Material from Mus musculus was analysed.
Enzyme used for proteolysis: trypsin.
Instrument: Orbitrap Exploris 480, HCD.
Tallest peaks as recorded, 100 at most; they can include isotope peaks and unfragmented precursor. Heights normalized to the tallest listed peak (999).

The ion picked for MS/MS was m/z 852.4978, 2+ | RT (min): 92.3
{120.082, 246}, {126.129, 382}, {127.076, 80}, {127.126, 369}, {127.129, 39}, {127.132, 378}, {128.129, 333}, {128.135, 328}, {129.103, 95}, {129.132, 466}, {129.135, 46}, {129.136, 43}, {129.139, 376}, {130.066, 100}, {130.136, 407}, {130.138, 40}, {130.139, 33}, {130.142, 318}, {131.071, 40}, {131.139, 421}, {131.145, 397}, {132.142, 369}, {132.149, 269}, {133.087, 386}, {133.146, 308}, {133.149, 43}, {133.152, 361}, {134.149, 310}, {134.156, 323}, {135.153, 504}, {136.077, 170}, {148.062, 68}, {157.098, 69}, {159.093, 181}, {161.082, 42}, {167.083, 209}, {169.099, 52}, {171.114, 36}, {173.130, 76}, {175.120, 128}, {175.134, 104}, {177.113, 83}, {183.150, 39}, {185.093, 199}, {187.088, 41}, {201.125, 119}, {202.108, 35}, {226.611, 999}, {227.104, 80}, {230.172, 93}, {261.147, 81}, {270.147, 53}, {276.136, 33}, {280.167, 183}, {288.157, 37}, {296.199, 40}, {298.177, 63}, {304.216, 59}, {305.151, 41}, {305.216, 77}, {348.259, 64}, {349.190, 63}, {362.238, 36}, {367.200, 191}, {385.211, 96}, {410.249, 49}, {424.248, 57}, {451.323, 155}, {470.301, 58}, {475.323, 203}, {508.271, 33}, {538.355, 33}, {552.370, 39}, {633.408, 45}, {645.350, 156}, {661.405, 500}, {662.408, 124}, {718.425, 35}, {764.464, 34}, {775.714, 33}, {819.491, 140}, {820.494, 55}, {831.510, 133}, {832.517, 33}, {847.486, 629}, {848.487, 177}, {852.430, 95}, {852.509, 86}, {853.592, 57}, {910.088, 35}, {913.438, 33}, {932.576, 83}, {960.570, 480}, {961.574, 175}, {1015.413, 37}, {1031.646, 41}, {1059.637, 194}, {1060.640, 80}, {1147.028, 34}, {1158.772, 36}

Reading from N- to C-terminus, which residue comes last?
Glutamate, written E.

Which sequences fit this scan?
[+304.2071]-GLWWLVPSLSLE (very strong, 99%)

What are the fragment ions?
847.486 (b(4)), 135.153 (tag reporter), 661.405 (b(3)), 960.570 (b(5)), 129.132 (tag reporter), 131.139 (tag reporter), 130.136 (tag reporter), 131.145 (tag reporter), 126.129 (tag reporter), 127.132 (tag reporter), 129.139 (tag reporter), 132.142 (tag reporter), 127.126 (tag reporter), 133.152 (tag reporter), 128.129 (tag reporter), 128.135 (tag reporter), 134.156 (tag reporter), 130.142 (tag reporter), 134.149 (tag reporter), 133.146 (tag reporter), 132.149 (tag reporter), 475.323 (b(2)), 1059.637 (b(6)), 280.167 (int PSL-H2O), 159.093 (W immonium), 848.487 (b(4)+i), 961.574 (b(5)+i), 645.350 (y(6)), 819.491 (a(4)), 662.408 (b(3)+i), 385.211 (int PSLS), 932.576 (a(5)), 261.147 (y(2)), 1060.640 (b(6)+i), 305.216 (whole tag), 148.062 (y(1)), 298.177 (int PSL), 820.494 (a(4)+i), 270.147 (int SLS-H2O), 129.135 (tag reporter), 633.408 (a(3)), 133.149 (tag reporter), 129.136 (tag reporter), 1031.646 (a(6)), 130.138 (tag reporter), 127.129 (tag reporter), 288.157 (int SLS), 362.238 (b(1)), 130.139 (tag reporter)

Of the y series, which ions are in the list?
y1, y2 and y6.

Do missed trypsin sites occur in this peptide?
No missed cleavages.

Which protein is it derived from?
Opalin (Opalin, Q7M750), residues 132 to 143.

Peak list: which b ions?
b1, b2, b3, b4, b5 and b6.